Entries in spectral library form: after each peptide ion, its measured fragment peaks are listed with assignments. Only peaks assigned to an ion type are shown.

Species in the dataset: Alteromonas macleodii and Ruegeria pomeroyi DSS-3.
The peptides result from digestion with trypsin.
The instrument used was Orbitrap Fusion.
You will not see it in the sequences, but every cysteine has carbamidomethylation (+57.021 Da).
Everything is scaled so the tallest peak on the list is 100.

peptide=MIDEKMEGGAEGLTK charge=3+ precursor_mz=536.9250
217.082	6	int(DE-CO)
217.137	100	a2
229.118	6	int(ID)
230.150	6	y2-H2O
240.134	16	int(EK-H2O)
245.077	5	int(DE)
245.132	8	b2
248.160	23	y2
258.109	3	int(GAE)
258.145	3	int(EK)
261.090	2	int(ME)
315.130	3	int(EGGA)
355.161	5	int(DEK-H2O)
358.160	2	int(IDE)
361.244	3	y3
371.174	2	int(EKM-H2O)
373.172	5	int(DEK)
389.184	5	int(EKM)
418.266	18	y4
504.212	9	int(DEKM)
529.301	2	y5-H2O
547.308	7	y5
560.787	12	y11(2+)
599.285	2	b5-H2O
616.306	5	y12-H2O(2+)
617.299	4	b5
625.308	7	y12(2+)
673.815	2	y13-H2O(2+)
674.313	2	y13-NH3(2+)
675.369	6	y7
682.821	14	y13(2+)
732.388	31	y8
739.363	5	y14(2+)
843.420	8	y9-H2O
861.430	30	y9
974.461	3	y10-H2O
992.471	34	y10
1120.566	4	y11
Confidence: 99%

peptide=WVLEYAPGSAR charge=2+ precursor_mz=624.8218
155.081	2	int(PG)
158.092	2	y1-NH3
159.091	26	imm. W
175.119	11	y1
185.165	3	int(VL-CO)
213.159	3	int(VL)
215.138	7	int(LE-CO)
224.105	2	int(PGS-H2O)
242.113	2	int(PGS)
243.134	11	int(LE)
246.156	3	y2
258.160	92	a2
286.155	41	b2
313.149	3	int(APGS)
342.204	2	int(VLE)
390.208	2	y4
399.239	5	b3
406.197	5	int(LEY)
470.235	16	y5-NH3
487.262	42	y5
528.284	2	b4
540.288	2	y6-H2O
541.274	3	y6-NH3
558.299	27	y6
721.361	51	y7
850.404	40	y8
945.475	2	y9-H2O
963.488	100	y9
1062.556	13	y10
Confidence: 99%

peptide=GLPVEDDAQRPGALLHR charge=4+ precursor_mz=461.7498
156.592	10	y2(2+)
158.092	10	y1-NH3
171.113	23	b2
175.119	80	y1
213.135	11	y3(2+)
295.150	9	y2-NH3
312.177	65	y2
326.170	10	int(PVE)
419.222	36	y15(4+)
419.474	20	y15(4+) M+1
425.262	56	y3
441.197	10	int(PVED)
515.802	12	y9-NH3(2+)
524.311	40	y9(2+)
538.346	12	y4
556.223	13	int(PVEDD)
559.831	59	y10(2+)
617.344	49	y11(2+)
674.856	71	y12(2+)
730.372	16	y13-H2O(2+)
730.871	20	y13-NH3(2+)
739.377	100	y13(2+)
763.456	37	y7
788.912	42	y14(2+)
Confidence: 99%